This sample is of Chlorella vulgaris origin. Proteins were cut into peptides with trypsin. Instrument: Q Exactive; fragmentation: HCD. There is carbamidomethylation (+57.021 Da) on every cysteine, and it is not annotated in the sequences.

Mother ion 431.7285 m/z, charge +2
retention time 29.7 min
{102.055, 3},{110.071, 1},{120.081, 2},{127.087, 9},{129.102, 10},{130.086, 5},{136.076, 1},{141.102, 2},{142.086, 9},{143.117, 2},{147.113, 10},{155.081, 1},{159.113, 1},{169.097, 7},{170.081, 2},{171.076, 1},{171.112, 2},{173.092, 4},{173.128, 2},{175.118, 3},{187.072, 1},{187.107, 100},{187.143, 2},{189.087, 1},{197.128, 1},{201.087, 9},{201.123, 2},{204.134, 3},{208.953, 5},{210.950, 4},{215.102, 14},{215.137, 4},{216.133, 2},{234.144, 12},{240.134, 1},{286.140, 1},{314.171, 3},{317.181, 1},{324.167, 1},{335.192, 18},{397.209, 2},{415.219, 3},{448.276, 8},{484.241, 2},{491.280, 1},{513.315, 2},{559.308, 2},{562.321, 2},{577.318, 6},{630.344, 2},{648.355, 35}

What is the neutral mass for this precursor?
(m/z − 1.00728) × 2 = 861.442 Da.

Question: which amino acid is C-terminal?
It is lysine (K).

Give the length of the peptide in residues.
The peptide is 8 residues long.

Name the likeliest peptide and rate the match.
DVAEITSK
Chance of being right: 0.99
Alternatives: none close

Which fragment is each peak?
a2 187.107
y6 648.355
y3 335.192
b2 215.102
y2 234.144
y1 147.113
y1-H2O 129.102
internal AE 201.087
y4 448.276
y5 577.318
y1-NH3 130.086
internal AE-CO 173.092
internal IT 215.137
internal AEI 314.171
immonium E 102.055
internal AEIT 415.219
y2-H2O 216.133
y6-H2O 630.344
y5-H2O 559.308
internal VA 171.112
internal VA-CO 143.117
internal IT-CO 187.143
internal IT-H2O 197.128
b3 286.140
internal TS-H2O 171.076
y3-H2O 317.181
internal TS 189.087

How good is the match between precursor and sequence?
We calculate m/z 431.7295, so the error is -2.2 ppm.

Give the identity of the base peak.
The ion at m/z 187.107 is a2, corresponding to the first 2 residues (DV), charge 1+, minus CO.

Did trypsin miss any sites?
None were missed.